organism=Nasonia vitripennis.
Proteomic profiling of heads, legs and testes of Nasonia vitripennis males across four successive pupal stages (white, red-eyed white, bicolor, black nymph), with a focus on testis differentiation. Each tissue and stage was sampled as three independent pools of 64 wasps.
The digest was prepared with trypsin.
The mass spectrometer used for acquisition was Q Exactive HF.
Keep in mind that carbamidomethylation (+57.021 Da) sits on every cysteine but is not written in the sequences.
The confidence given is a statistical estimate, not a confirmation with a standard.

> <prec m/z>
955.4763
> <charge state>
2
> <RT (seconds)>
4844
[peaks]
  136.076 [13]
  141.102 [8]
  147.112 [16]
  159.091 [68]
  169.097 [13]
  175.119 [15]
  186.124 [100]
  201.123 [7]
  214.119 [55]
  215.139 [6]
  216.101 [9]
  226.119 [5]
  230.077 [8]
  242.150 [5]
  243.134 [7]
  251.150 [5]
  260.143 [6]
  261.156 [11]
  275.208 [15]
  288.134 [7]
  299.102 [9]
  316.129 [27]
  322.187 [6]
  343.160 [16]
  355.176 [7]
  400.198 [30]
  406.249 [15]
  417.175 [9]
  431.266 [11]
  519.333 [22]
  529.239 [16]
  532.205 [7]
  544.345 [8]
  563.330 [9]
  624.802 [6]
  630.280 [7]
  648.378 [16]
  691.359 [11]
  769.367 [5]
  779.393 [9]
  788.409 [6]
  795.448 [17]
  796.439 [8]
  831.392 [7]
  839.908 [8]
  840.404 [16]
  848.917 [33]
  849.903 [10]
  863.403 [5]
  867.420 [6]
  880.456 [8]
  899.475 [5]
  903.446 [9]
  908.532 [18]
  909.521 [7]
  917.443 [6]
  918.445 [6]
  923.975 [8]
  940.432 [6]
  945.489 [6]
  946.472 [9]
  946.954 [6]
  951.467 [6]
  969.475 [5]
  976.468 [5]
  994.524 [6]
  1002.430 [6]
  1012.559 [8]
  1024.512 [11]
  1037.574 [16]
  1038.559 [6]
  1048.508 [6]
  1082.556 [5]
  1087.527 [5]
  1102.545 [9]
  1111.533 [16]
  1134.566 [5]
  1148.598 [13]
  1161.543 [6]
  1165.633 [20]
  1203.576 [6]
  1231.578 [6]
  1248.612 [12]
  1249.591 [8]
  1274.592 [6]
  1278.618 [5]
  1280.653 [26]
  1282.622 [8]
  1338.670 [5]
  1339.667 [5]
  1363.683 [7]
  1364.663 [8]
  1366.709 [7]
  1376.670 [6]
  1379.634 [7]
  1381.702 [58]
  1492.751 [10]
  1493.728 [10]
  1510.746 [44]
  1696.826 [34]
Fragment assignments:
y1 +K	147.112
y2 +K	275.208
y3 +M	406.249
y4 +L	519.333
y5 +E	648.378
y6 +F	795.448
y7 +L	908.532
y8 +E	1037.574
y9 +Q	1165.633
y10 +D	1280.653
y11 +T	1381.702
y11++	691.359
y12 +E	1510.746
y13 +W	1696.826
y13++	848.917
b2 +NV	214.119
b3 +W	400.198
b4 +E	529.239
b5 +T	630.280
b8 +DQE	1002.430
y9-NH3	1148.598
y11-H2O	1363.683
y11-NH3	1364.663
y12-H2O	1492.751
y12-NH3	1493.728
y13-H2O++	839.908
y13-NH3++	840.404
a2	186.124
precursor-H2O++	946.472
precursor-NH3++	946.954
int. EL-CO	215.139
int. EL	243.134
int. MK	260.143
int. WE-CO	288.134
int. WE	316.129
int. WET	417.175
int. WETD	532.205
immonium W	159.091
Suggested sequence: NVWETDQELFELMKK
Probability: 0.99
PTMs: none | Elemental formula: C86H132N20O27S | Calculated monoisotopic mass: 1908.9292 Da | Share of listed intensity explained: 63% | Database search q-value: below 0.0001 | Measured neutral mass: 1908.938 Da | Residues whose order the peaks leave open: N1-V2